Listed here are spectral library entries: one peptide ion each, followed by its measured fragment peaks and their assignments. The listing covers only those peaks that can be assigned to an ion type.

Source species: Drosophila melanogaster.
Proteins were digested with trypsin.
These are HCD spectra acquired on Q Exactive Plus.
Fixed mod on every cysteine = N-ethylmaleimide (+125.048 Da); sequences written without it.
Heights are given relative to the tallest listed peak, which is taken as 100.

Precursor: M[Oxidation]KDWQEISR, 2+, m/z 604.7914
BEGIN PEAKS
84.045 = 6% E-18 immonium
84.082 = 19% K-17 immonium
86.097 = 64% L/I immonium
101.072 = 9% Q immonium
175.119 = 24% y1
212.139 = 35% b2-64
262.151 = 23% y2
276.138 = 32% b2
327.165 = 8% b3-64
375.236 = 14% y3
391.164 = 25% b3
504.278 = 21% y4
531.275 = 16% y8^2
572.791 = 96% p-64^2
595.788 = 13% p-18^2
632.338 = 26% y5
818.416 = 56% y6
933.443 = 100% y7
1061.544 = 7% y8
END PEAKS
Match confidence: very high, 99%

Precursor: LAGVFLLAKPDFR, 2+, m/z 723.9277
BEGIN PEAKS
120.081 = 61% F immonium
157.134 = 38% a2
175.119 = 15% y1
185.128 = 32% b2
228.134 = 9% int AGV
242.150 = 25% b3
313.224 = 28% a4
322.188 = 100% y2
341.219 = 12% b4
460.293 = 9% a5
488.288 = 15% b5
534.268 = 26% y4
553.823 = 14% y9^2
601.372 = 16% b6
631.868 = 14% y11^2
662.363 = 19% y5
667.388 = 9% y12^2
733.400 = 38% y6
846.485 = 38% y7
959.570 = 20% y8
1106.637 = 32% y9
1125.669 = 26% b11
END PEAKS
Match confidence: very high, 99%

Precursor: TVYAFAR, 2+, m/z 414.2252
BEGIN PEAKS
72.082 = 18% V immonium
74.061 = 4% a1
120.081 = 16% F immonium
136.076 = 16% Y immonium
173.129 = 100% a2
175.119 = 8% y1
183.113 = 3% b2-18
201.124 = 28% b2
207.113 = 3% int YA-28
235.108 = 4% int YA
314.168 = 2% y5^2
376.198 = 2% y3-17
382.177 = 2% int YAF
393.225 = 8% y3
464.262 = 12% y4
627.326 = 46% y5
END PEAKS
Match confidence: high, 85%

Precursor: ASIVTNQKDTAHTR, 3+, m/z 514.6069
BEGIN PEAKS
110.072 = 7% H immonium
131.082 = 11% a2
159.077 = 16% b2
173.129 = 17% int SI-28
175.119 = 7% y1
185.165 = 11% int IV-28
201.124 = 8% int SI
213.160 = 5% int IV
244.166 = 3% a3
254.150 = 27% b3-18
272.161 = 10% b3
276.167 = 6% y2
344.157 = 4% int TNQ
371.229 = 4% b4
413.226 = 5% y3
424.223 = 8% y11^3
461.917 = 11% y12^3
462.251 = 16% y12^3 13C
484.264 = 5% y4
490.928 = 8% y13^3
508.604 = 8% p-18^3
535.771 = 14% y9^2
577.291 = 6% y10-18^2
577.782 = 9% y10-17^2
585.311 = 9% y5
586.295 = 88% y10^2
626.825 = 8% y11-18^2
627.322 = 9% y11-17^2
635.829 = 100% y11^2
683.366 = 4% y12-18^2
683.861 = 5% y12-17^2
692.372 = 35% y12^2
700.336 = 13% y6
726.884 = 3% y13-18^2
735.888 = 16% y13^2
828.435 = 6% y7
956.491 = 5% y8
END PEAKS
Match confidence: very high, 99%